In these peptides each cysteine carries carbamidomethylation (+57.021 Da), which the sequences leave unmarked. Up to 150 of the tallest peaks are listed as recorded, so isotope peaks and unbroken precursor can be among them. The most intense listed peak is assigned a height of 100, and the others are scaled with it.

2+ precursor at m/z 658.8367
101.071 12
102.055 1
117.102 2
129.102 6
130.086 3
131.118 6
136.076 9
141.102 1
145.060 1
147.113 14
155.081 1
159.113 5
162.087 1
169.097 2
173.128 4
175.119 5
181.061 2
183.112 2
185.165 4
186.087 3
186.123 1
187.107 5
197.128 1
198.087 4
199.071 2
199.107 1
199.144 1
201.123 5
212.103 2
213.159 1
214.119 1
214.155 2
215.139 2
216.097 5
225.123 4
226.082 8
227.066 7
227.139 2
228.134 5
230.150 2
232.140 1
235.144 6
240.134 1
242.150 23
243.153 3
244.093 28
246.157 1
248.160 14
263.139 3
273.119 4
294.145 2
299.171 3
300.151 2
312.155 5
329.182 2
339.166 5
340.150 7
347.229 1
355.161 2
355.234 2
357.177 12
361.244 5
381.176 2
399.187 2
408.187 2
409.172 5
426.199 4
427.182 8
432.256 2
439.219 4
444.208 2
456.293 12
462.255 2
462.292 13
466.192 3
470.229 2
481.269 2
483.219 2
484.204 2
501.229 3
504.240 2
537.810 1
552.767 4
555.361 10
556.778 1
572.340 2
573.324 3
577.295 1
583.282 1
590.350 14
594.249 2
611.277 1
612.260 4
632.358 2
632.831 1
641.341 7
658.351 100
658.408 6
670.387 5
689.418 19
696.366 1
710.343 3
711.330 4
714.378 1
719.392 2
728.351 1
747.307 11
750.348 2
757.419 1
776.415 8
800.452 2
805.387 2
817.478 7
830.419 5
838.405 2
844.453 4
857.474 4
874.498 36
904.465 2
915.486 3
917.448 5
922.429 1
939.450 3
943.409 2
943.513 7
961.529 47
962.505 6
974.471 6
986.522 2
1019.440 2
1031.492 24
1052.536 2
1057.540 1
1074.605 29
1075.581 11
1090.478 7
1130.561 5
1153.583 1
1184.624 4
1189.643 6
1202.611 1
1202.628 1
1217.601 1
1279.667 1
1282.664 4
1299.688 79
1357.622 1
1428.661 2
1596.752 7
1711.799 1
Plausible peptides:
  VSVGGSCDVPLAR, 90%
Modifications: only the fixed ones | Calculated monoisotopic mass: 1315.6554 Da | Error: +2.6 ppm | Intensity explained: 10% | Cleavages seen: 11 of 12 | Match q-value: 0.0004 | Order taken from the database: P10-L11
Assignments:
- 1031.49: y10
- 456.29: y4
- 555.36: y5
- 974.47: y9
- 1130.56: y11
- 830.42: y7
- 670.39: y6
- 175.12: y1
- 187.11: b2
- 917.45: y8
- 159.11: a2
- 169.10: b2-H2O
- 1217.60: y12
- 556.78: y11-H2O²⁺
- 246.16: y2

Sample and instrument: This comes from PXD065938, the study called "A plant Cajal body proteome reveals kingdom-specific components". This sample is of Nicotiana benthamiana origin. Recorded for this sample: material: leaf nuclear fractions and isolated Cajal bodies; extract: fluorescence-activated sorted nuclei and particles, crosslink reversed; method: label-free, Orbitrap Exploris 480, top20 HCD; pooled peak list. Proteins were subjected to digestion with trypsin. Fragment peaks have been charge-reduced to 1+ wherever their charge could be determined.